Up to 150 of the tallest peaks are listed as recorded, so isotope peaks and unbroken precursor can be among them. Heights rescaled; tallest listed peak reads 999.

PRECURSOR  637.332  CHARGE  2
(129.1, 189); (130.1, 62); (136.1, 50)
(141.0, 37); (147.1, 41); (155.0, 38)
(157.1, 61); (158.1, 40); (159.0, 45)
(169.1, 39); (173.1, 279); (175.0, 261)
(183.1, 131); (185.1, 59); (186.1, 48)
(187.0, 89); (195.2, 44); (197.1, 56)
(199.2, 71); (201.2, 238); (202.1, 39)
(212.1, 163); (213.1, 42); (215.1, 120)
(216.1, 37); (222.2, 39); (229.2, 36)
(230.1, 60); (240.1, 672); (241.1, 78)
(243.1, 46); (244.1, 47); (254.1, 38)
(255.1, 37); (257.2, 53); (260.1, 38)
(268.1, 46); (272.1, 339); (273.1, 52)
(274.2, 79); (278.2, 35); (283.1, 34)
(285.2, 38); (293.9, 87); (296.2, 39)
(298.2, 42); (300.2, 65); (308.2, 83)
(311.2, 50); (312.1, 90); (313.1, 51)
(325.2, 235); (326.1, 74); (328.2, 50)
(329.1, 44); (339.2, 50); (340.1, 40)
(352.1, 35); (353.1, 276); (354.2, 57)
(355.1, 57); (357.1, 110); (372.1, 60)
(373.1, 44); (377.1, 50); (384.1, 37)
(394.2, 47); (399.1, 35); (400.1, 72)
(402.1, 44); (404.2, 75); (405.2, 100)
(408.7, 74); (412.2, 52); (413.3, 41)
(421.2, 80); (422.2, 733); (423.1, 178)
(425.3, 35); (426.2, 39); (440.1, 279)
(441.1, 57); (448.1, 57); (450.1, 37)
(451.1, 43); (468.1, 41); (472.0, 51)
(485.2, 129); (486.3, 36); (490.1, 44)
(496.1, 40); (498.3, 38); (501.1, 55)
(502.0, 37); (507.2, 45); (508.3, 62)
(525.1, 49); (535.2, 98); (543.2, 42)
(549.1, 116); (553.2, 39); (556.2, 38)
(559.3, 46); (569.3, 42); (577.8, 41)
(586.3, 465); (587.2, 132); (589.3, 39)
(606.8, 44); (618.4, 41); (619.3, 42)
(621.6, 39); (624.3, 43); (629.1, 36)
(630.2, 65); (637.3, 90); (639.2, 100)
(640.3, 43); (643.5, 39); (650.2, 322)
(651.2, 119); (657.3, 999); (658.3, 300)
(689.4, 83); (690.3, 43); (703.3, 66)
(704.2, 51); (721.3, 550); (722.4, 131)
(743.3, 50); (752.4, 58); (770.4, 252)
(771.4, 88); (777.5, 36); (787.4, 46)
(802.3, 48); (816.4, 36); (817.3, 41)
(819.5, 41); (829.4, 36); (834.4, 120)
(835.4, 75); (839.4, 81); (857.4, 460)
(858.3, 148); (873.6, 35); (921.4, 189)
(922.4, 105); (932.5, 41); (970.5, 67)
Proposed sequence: (-nh3)-QQISLATQM(ox)VR
P(correct): 99%
Next best: none
Elemental formula: C53H92N16O18S | Monoisotopic mass: 1272.6496 Da | Measured neutral mass: 1272.649 Da | Residues the ladder does not order: Q1-Q2
Peak labels:
  175.0 y(1)+
  212.1 a(2)+
  240.1 b(2)+
  274.2 y(2)+
  325.2 a(3)+
  353.1 b(3)+
  354.2 b(3)+ iso1
  412.2 a(4)+
  421.2 y(3)+
  422.2 b(4)-H2O+
  440.1 b(4)+
  441.1 b(4)+ iso1
  535.2 b(5)-H2O+
  549.1 y(4)+
  553.2 b(5)+
  624.3 b(6)+
  650.2 y(5)+
  651.2 y(5)+ iso1
  703.3 y(6)-H2O+
  721.3 y(6)+
  722.4 y(6)+ iso1
  816.4 y(7)-H2O+
  834.4 y(7)+
  921.4 y(8)+
  922.4 y(8)+ iso1

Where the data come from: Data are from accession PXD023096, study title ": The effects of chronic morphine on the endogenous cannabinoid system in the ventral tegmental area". The origin of the sample is Rattus norvegicus. Measured on Orbitrap Fusion Lumos. Expect fragment mass errors of up to 0.5 m/z.